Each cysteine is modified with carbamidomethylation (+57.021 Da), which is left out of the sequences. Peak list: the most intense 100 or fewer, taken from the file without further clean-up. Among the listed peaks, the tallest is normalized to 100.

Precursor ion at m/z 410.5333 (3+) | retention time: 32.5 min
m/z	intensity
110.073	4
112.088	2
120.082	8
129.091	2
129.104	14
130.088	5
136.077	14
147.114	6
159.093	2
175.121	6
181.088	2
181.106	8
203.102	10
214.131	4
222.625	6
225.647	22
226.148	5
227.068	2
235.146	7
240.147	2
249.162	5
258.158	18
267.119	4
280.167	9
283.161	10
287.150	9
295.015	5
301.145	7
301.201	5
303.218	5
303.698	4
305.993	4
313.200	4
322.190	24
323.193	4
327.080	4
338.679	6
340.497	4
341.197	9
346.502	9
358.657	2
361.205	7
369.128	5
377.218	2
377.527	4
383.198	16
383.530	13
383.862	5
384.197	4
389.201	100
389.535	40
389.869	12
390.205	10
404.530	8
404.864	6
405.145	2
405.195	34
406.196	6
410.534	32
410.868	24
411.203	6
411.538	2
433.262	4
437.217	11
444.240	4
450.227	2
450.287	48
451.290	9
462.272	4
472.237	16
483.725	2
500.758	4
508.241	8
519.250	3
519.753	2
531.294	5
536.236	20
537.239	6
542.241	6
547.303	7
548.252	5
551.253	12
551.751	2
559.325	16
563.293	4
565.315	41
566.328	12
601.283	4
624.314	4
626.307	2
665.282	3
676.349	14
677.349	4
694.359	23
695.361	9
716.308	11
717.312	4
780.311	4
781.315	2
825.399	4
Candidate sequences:
#1 RTM[Oxidation]MEDFRK, probability 95%
Modified residues: oxidation on M3
Chemical formula: C50H84N16O16S2
Calculated monoisotopic mass: 1228.5693 Da
Mass error: +7.2 ppm
Bonds covered: 7 of 8
From protein: Eukaryotic translation initiation factor 3 subunit B (EIF3B, P55884)
Precursor neutral mass: 1228.578 Da
Residues whose order the peaks leave open: R1-T2
Assignments:
R-NH3 immonium: 112.088
F immonium: 120.082
y1-H2O: 129.104
y1-NH3: 130.088
y1: 147.114
b3++: 203.102
y3++: 225.647
y3++ 13C: 226.148
b2-H2O: 240.147
b2: 258.158
y4++: 283.161
y2: 303.218
y5-H2O++: 338.679
b3-CH4SO: 341.197
prec-CH4SO+++: 389.201
prec-CH4SO+++ 13C: 389.535
prec-CH4SO+++ 13C2: 389.869
prec-CH4SO+++ 13C3: 390.205
prec-H2O+++: 404.530
prec-H2O+++ 13C: 404.864
b3: 405.195
b3 13C: 406.196
prec+++: 410.534
prec+++ 13C: 410.868
prec+++ 13C2: 411.203
prec+++ 13C3: 411.538
y3-NH3: 433.262
y3: 450.287
y3 13C: 451.290
b4-CH4SO: 472.237
a4: 508.241
b4: 536.236
b4 13C: 537.239
b8++: 542.241
y4-H2O: 547.303
internal EDFR: 548.252
y4: 565.315
b5-CH4SO: 601.283
b5: 665.282
y5-H2O: 676.349
y5-H2O 13C: 677.349
y5: 694.359
y5 13C: 695.361
b6-CH4SO: 716.308
b6-CH4SO 13C: 717.312
b6: 780.311
b6 13C: 781.315
y6: 825.399

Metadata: In terms of species, the sample is from Homo sapiens. Digestion protease: trypsin. Dissociation method: HCD.